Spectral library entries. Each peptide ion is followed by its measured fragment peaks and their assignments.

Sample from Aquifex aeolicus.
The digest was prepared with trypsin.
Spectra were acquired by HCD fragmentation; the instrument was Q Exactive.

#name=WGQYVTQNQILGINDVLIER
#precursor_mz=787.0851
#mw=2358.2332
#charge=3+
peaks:
mass:159.09 int:12 assignment:imm. W;
mass:175.12 int:13 assignment:y1;
mass:185.13 int:7;
mass:204.13 int:5;
mass:230.11 int:10 assignment:int. TQ;
mass:243.11 int:10 assignment:int. QN;
mass:245.08 int:9;
mass:249.16 int:12;
mass:263.14 int:5 assignment:int. YV;
mass:277.15 int:5;
mass:304.16 int:8 assignment:y2;
mass:344.16 int:7 assignment:int. TQN;
mass:349.15 int:5 assignment:int. GQY;
mass:361.18 int:9;
mass:372.17 int:15 assignment:b3;
mass:409.17 int:5;
mass:417.25 int:11 assignment:y3;
mass:427.18 int:7;
mass:448.22 int:5 assignment:int. GQYV;
mass:455.19 int:5;
mass:472.21 int:15 assignment:int. TQNQ;
mass:507.23 int:4 assignment:a4;
mass:530.33 int:21 assignment:y4;
mass:535.23 int:9 assignment:b4;
mass:544.74 int:5;
mass:553.26 int:10;
mass:585.30 int:5;
mass:589.27 int:5;
mass:606.30 int:9 assignment:a5;
mass:617.27 int:7 assignment:b5-NH3;
mass:629.40 int:24 assignment:y5;
mass:634.30 int:28 assignment:b5;
mass:645.87 int:10;
mass:676.82 int:5;
mass:677.32 int:6;
mass:717.33 int:4 assignment:b6-H2O;
mass:734.35 int:5;
mass:735.34 int:6 assignment:b6;
mass:744.42 int:18 assignment:y6;
mass:858.47 int:56 assignment:y7;
mass:862.96 int:8;
mass:863.45 int:17;
mass:864.44 int:6;
mass:866.46 int:6;
mass:867.46 int:10;
mass:869.44 int:5;
mass:971.56 int:14 assignment:y8;
mass:977.45 int:5 assignment:b8;
mass:987.51 int:7;
mass:1011.55 int:6 assignment:y9-NH3;
mass:1013.54 int:7;
mass:1014.54 int:15;
mass:1028.57 int:100 assignment:y9;
mass:1088.48 int:11 assignment:b9-NH3;
mass:1105.51 int:22 assignment:b9;
mass:1124.64 int:5 assignment:y10-NH3;
mass:1128.61 int:4;
mass:1141.66 int:79 assignment:y10;
mass:1143.68 int:13;
mass:1214.65 int:7;
mass:1215.65 int:8;
mass:1218.59 int:7 assignment:b10;
mass:1254.75 int:14 assignment:y11;
mass:1290.73 int:7
Match confidence: near certain

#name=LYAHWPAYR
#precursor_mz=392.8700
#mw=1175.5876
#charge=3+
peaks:
mass:150.03 int:45;
mass:159.09 int:15 assignment:imm. W;
mass:166.06 int:7;
mass:166.09 int:6;
mass:167.03 int:14;
mass:175.12 int:23 assignment:y1;
mass:179.96 int:6;
mass:181.11 int:8;
mass:182.06 int:6;
mass:185.16 int:24;
mass:192.08 int:10;
mass:197.13 int:8;
mass:199.18 int:26;
mass:200.14 int:5;
mass:200.91 int:6;
mass:207.11 int:7;
mass:209.10 int:34;
mass:215.14 int:17;
mass:232.79 int:6;
mass:243.13 int:7;
mass:249.16 int:18 assignment:a2;
mass:251.15 int:7;
mass:260.20 int:21;
mass:296.15 int:16;
mass:324.15 int:14;
mass:357.07 int:12;
mass:372.17 int:19 assignment:int. YAH;
mass:375.10 int:6;
mass:395.18 int:14 assignment:int. AHW;
mass:402.15 int:5;
mass:409.22 int:9 assignment:y3;
mass:415.21 int:19 assignment:y6(2+);
mass:419.23 int:9;
mass:432.08 int:6;
mass:450.73 int:8 assignment:y7(2+);
mass:472.28 int:11;
mass:477.21 int:13;
mass:506.27 int:100 assignment:y4;
mass:532.26 int:13 assignment:y8(2+);
mass:545.70 int:6;
mass:572.38 int:12;
mass:574.33 int:12;
mass:685.46 int:9;
mass:692.36 int:56 assignment:y5;
mass:708.40 int:6;
mass:822.45 int:7;
mass:829.42 int:10 assignment:y6;
mass:1088.46 int:8
Match confidence: near certain

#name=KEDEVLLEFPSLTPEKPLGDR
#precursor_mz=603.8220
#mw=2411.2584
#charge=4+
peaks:
mass:157.10 int:6 assignment:int. PS-CO;
mass:167.08 int:7 assignment:int. PS-H2O;
mass:175.12 int:13 assignment:y1;
mass:185.09 int:13 assignment:int. PS;
mass:197.13 int:4 assignment:int. LT-H2O;
mass:199.18 int:4;
mass:201.12 int:6 assignment:int. SL;
mass:215.14 int:16 assignment:int. LT;
mass:217.13 int:5 assignment:int. FP-CO;
mass:227.10 int:5 assignment:int. PE;
mass:240.13 int:4 assignment:b2-H2O;
mass:243.13 int:14 assignment:int. LE;
mass:245.13 int:7 assignment:int. FP;
mass:249.12 int:6;
mass:258.14 int:4 assignment:b2;
mass:279.16 int:10 assignment:y5(2+);
mass:280.17 int:11 assignment:int. PSL-H2O;
mass:298.18 int:11 assignment:int. PSL;
mass:344.15 int:4 assignment:int. DEV;
mass:355.20 int:9 assignment:int. PEK;
mass:371.23 int:5;
mass:381.21 int:12;
mass:399.22 int:17 assignment:int. PSLT;
mass:413.25 int:3;
mass:437.24 int:23 assignment:y12(3+);
mass:456.25 int:23 assignment:y8(2+);
mass:464.26 int:5;
mass:486.26 int:5 assignment:y13(3+);
mass:502.21 int:6 assignment:b4;
mass:506.77 int:15 assignment:y9(2+);
mass:557.30 int:33 assignment:y5;
mass:563.32 int:6 assignment:y10(2+);
mass:573.29 int:4 assignment:a5;
mass:583.27 int:3 assignment:b5-H2O;
mass:597.83 int:6 assignment:y11-H2O(2+);
mass:601.28 int:26 assignment:b5;
mass:606.83 int:25 assignment:y11(2+);
mass:611.82 int:4;
mass:646.35 int:13 assignment:y12-H2O(2+);
mass:655.36 int:100 assignment:y12(2+);
mass:685.40 int:10 assignment:y6;
mass:686.38 int:9;
mass:696.35 int:5 assignment:b6-H2O;
mass:710.36 int:11;
mass:714.37 int:54 assignment:b6;
mass:720.39 int:4;
mass:728.89 int:19 assignment:y13(2+);
mass:784.41 int:5 assignment:y14-H2O(2+);
mass:793.42 int:6 assignment:y14(2+);
mass:799.45 int:3 assignment:a7;
mass:814.44 int:5 assignment:y7;
mass:823.45 int:4;
mass:827.45 int:26 assignment:b7;
mass:843.41 int:4;
mass:911.49 int:83 assignment:y8;
mass:922.52 int:5;
mass:938.48 int:5 assignment:b8-H2O;
mass:956.49 int:44 assignment:b8;
mass:1012.54 int:22 assignment:y9;
mass:1021.59 int:3;
mass:1103.56 int:7 assignment:b9;
mass:1125.63 int:6 assignment:y10;
mass:1212.66 int:8 assignment:y11;
mass:1309.71 int:4 assignment:y12
Match confidence: near certain

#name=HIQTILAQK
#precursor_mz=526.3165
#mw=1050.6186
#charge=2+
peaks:
mass:175.12 int:7;
mass:178.13 int:12;
mass:185.16 int:4;
mass:189.09 int:3;
mass:197.13 int:5;
mass:199.18 int:4;
mass:200.10 int:8 assignment:int. AQ;
mass:212.10 int:5;
mass:223.16 int:100 assignment:a2;
mass:227.07 int:3;
mass:235.11 int:11;
mass:239.15 int:5;
mass:240.13 int:13;
mass:248.16 int:4;
mass:251.15 int:60 assignment:b2;
mass:257.16 int:14 assignment:y2-H2O;
mass:258.14 int:23 assignment:y2-NH3;
mass:275.17 int:13 assignment:y2;
mass:297.17 int:5 assignment:b5(2+);
mass:311.17 int:5;
mass:325.19 int:5 assignment:int. IQT-H2O;
mass:328.22 int:3 assignment:int. TIL;
mass:343.20 int:5 assignment:int. IQT;
mass:346.21 int:19 assignment:y3;
mass:353.72 int:4 assignment:b6(2+);
mass:358.21 int:4;
mass:361.20 int:22 assignment:b3-H2O;
mass:379.21 int:6 assignment:b3;
mass:417.24 int:8;
mass:438.28 int:5;
mass:439.26 int:5;
mass:456.28 int:7 assignment:int. IQTI;
mass:459.29 int:16 assignment:y4;
mass:462.25 int:8 assignment:b4-H2O;
mass:480.26 int:11 assignment:b4;
mass:509.23 int:3;
mass:509.31 int:4;
mass:517.31 int:3 assignment:prec-H2O(2+);
mass:517.80 int:8 assignment:prec-NH3(2+);
mass:532.27 int:13;
mass:543.35 int:6;
mass:565.35 int:7 assignment:a5;
mass:572.38 int:6 assignment:y5;
mass:575.33 int:14 assignment:b5-H2O;
mass:593.34 int:25 assignment:b5;
mass:664.38 int:3;
mass:673.43 int:15 assignment:y6;
mass:695.33 int:7;
mass:701.41 int:4;
mass:706.43 int:28 assignment:b6;
mass:749.46 int:5 assignment:a7;
mass:759.45 int:6 assignment:b7-H2O;
mass:777.47 int:18 assignment:b7;
mass:783.47 int:10 assignment:y7-H2O;
mass:784.46 int:27 assignment:y7-NH3;
mass:789.36 int:4;
mass:790.35 int:6;
mass:801.48 int:48 assignment:y7;
mass:809.38 int:5;
mass:824.35 int:4;
mass:905.53 int:4 assignment:b8;
mass:906.51 int:5;
mass:914.56 int:22 assignment:y8;
mass:915.58 int:9
Match confidence: near certain